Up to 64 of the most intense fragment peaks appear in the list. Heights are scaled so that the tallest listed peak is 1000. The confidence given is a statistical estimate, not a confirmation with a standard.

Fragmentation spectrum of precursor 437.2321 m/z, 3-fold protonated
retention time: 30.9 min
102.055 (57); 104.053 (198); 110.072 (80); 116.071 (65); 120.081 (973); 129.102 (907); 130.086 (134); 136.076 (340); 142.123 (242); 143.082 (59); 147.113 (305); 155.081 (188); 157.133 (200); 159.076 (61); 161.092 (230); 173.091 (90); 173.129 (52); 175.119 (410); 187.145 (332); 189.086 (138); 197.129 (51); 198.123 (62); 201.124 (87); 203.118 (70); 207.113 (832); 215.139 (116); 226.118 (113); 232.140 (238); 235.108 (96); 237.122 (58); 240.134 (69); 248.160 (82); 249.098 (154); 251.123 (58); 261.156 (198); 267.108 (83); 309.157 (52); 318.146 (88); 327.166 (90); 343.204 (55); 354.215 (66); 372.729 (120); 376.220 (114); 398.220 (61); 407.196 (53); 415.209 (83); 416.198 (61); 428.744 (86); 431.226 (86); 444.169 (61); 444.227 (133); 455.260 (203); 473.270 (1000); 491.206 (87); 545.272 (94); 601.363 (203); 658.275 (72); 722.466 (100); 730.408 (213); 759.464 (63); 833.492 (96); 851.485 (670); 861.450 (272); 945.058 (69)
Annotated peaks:
- imm(E), 102.055
- imm(M), 104.053
- y2-NH3 2+, 116.071
- imm(F), 120.081
- y1-H2O, 129.102
- y1-NH3, 130.086
- y1, 147.113
- a2, 187.145
- b2-H2O, 197.129
- b2, 215.139
- int(PGA), 226.118
- y2, 248.160
- int(PGAT), 327.166
- int(KPGA), 354.215
- y4, 376.220
- y8 2+, 431.226
- y5-H2O, 455.260
- y5, 473.270
- y6, 601.363
- y7, 730.408
- y8, 861.450
Call: ITSFMEKPGATK
Confidence: 99%
Alternative assignments: nothing close
Modifications: none
Chemical formula: C58H96N14O18S
Calculated mass: 1308.6748 Da
Share of listed intensity explained: 47%
Bonds covered: 8 of 11
Precursor neutral mass: 1308.674 Da
Residues the ladder does not order: I1-T2, S3-F4, G9-A10

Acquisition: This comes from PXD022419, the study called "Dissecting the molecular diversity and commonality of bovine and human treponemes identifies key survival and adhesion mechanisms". Experimental condition: material: cell pellet. The protein sample was treated with trypsin for digestion. Which instrument? Q Exactive.